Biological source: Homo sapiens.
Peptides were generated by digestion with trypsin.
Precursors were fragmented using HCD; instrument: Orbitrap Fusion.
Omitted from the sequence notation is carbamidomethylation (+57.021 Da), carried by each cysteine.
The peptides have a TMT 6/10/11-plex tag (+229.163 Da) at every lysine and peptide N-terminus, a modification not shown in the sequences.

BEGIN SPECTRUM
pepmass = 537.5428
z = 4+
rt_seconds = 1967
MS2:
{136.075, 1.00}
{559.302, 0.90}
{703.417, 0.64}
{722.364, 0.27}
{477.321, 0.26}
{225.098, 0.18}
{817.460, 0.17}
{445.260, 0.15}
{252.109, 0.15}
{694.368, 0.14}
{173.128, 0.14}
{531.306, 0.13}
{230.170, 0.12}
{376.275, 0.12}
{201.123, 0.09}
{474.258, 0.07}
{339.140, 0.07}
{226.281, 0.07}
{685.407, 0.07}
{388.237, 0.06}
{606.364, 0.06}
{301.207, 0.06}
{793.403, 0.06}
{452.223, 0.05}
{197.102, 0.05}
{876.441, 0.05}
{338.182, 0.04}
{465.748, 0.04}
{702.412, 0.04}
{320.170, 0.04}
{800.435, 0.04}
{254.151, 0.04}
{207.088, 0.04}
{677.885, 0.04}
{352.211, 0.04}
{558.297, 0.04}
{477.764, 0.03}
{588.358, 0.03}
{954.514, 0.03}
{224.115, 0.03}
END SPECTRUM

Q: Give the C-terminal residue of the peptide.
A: Lysine, i.e. K.

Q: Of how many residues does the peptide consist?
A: 16 residues long.

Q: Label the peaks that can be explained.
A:
* 376.275 = y1 +K
* 477.321 = y2 +T
* 606.364 = y3 +E
* 703.417 = y4 +P
* 352.211 = y4++
* 817.460 = y5 +N
* 954.514 = y6 +H
* 477.764 = y6++
* 677.885 = y10++
* 301.207 = b1 +A
* 388.237 = b2 +S
* 445.260 = b3 +G
* 559.302 = b4 +N
* 722.364 = b5 +Y
* 793.403 = b6 +A
* 588.358 = y3-H2O
* 685.407 = y4-H2O
* 800.435 = y5-NH3
* 876.441 = b7-H2O
* 531.306 = a4
* 694.368 = a5
* 173.128 = internal TV-CO
* 197.102 = internal SH-CO
* 201.123 = internal TV
* 207.088 = internal SH-H2O
* 224.115 = internal HN-CO
* 225.098 = internal SH
* 252.109 = internal HN
* 320.170 = internal ISH-H2O
* 338.182 = internal ISH
* 339.140 = internal SHN
* 452.223 = internal ISHN
* 136.075 = Imm-Y
* 230.170 = tag ion

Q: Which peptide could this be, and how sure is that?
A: ASGNYATVISHNPETK
Posterior probability: 0.99
Other contenders: none found

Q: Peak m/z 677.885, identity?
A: The identity of the m/z 677.885 peak is y10++: the last 10 residues (TVISHNPETK), charge 2+.

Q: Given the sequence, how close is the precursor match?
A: Compared with the calculated m/z (537.5429), the error amounts to -0.2 ppm.

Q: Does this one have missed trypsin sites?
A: No.